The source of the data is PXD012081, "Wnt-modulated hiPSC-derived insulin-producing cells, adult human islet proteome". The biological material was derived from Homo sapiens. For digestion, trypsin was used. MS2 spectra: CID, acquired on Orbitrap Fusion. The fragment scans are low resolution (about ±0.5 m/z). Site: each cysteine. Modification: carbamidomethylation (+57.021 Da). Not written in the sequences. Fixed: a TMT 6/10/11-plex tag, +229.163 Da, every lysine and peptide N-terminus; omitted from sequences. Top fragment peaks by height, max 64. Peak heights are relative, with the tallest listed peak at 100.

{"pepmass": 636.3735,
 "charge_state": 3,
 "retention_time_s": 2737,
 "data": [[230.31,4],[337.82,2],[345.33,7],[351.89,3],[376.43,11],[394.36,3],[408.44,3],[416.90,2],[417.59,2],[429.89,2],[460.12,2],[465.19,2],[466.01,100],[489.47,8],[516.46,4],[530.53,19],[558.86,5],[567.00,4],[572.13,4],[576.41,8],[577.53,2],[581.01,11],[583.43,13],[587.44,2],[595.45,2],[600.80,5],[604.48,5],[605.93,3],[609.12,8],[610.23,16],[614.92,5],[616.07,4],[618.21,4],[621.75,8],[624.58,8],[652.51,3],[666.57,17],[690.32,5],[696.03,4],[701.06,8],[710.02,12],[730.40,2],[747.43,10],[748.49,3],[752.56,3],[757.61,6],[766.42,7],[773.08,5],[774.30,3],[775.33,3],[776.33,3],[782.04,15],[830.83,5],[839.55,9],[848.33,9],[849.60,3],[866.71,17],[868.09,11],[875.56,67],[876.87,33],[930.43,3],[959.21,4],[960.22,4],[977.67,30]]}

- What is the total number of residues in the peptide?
  Peptide length = 11 residues.

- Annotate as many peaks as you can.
  b1 (345.33) | y1 (376.43) | b4^2+ (466.01) | y2 (489.47) | b5^2+ (530.53) | y3 (576.41) | y3 M+1 (577.53) | b6^2+ (581.01) | b8^2+ (666.57) | b9^2+ (710.02) | y5 (747.43) | y5 M+1 (748.49) | y10^2+ (782.04) | y7 (977.67)

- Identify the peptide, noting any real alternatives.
  DKLDETGNSLK
Certainty: firm
Close rivals: none